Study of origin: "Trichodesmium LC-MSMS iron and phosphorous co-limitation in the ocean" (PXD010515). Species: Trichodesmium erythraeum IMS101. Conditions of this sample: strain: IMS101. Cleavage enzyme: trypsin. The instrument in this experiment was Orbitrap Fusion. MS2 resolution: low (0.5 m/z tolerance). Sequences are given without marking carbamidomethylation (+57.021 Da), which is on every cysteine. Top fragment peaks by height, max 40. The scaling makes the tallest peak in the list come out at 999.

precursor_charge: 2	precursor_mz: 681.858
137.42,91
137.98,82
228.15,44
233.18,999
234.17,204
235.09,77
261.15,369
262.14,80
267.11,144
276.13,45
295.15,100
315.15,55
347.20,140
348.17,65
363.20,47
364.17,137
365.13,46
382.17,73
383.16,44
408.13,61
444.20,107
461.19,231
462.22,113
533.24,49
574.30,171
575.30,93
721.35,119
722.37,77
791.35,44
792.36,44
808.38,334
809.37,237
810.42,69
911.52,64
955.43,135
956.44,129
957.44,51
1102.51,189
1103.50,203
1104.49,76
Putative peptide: FIFFSFLNAEK
How sure: high
Modified residues: none; Theoretical neutral mass: 1361.7020 Da; Intensity explained: 54%; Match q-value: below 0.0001; Protein: NmrA-like (Tery_3162, Q10ZN4); Precursor neutral mass: 1361.701 Da; Residues whose order the peaks leave open: F1-I2, E10-K11
Identified fragments:
ion	m/z
a2	233.18
b2	261.15
y2	276.13
y3	347.20
b3	408.13
y4-NH3	444.20
y4	461.19
y5	574.30
y6	721.35
y7-NH3	791.35
y7	808.38
y8	955.43
y9	1102.51